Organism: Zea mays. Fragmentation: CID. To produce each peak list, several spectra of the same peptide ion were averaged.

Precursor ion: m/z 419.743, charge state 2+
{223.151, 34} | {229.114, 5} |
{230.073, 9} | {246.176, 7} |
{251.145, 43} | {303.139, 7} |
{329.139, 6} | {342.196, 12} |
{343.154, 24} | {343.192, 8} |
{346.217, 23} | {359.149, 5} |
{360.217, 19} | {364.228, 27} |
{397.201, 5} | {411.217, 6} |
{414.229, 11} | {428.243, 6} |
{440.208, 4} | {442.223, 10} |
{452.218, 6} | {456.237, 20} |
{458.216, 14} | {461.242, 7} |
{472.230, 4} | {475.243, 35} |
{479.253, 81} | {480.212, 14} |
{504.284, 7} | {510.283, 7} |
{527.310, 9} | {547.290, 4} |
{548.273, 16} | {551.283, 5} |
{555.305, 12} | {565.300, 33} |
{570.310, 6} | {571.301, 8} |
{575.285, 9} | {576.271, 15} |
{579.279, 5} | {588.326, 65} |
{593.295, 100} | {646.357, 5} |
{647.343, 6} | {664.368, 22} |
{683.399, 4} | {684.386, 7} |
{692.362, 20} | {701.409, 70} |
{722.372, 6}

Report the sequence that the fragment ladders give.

The precursor is at m/z 419.743, its charge is 2+, and its neutral mass is 837.471 Da.

From a start of water plus a proton (19.018), the y ions read from the C-terminal end:
y2 246.176: +227.158 = possibly A + R, or K + V (order not shown)
y3 360.217: +114.041 = N
y4 475.243: +115.026 = D
y5 588.326: +113.083 = L/I
y6 701.409: +113.083 = L/I
Difference between MH+ and the last y ion: 137.07 = H

b ions: N-terminus first, starting mass one proton (1.007):
b2 251.145: +250.138 = possibly H + L/I (order not shown)
b3 364.228: +113.083 = L/I
b4 479.253: +115.025 = D
b5 593.295: +114.042 = N
b6 692.362: +99.067 = V
Last b ion to whole peptide (MH+, less water): 128.11 = K

Peptide match HLIDNVK; calc. mass 837.471 Da. The steps do not tell L from I, so the letters chosen there are not shown by the ladders.

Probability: 0.99
Ions assigned:
223.151: a2+
229.114: internal-ID
230.073: internal-DN
246.176: y2+
251.145: b2+
329.139: internal-DNV
342.196: internal-LID
343.154: internal-IDN
343.192: y3-NH3+
346.217: b3-H2O+
360.217: y3+
364.228: b3+
442.223: internal-IDNV
456.237: internal-LIDN
458.216: y4-NH3+
461.242: b4-H2O+
475.243: y4+
479.253: b4+
565.300: a5+
570.310: y5-H2O+
571.301: y5-NH3+
575.285: b5-H2O+
576.271: b5-NH3+
588.326: y5+
593.295: b5+
664.368: a6+
683.399: y6-H2O+
684.386: y6-NH3+
692.362: b6+
701.409: y6+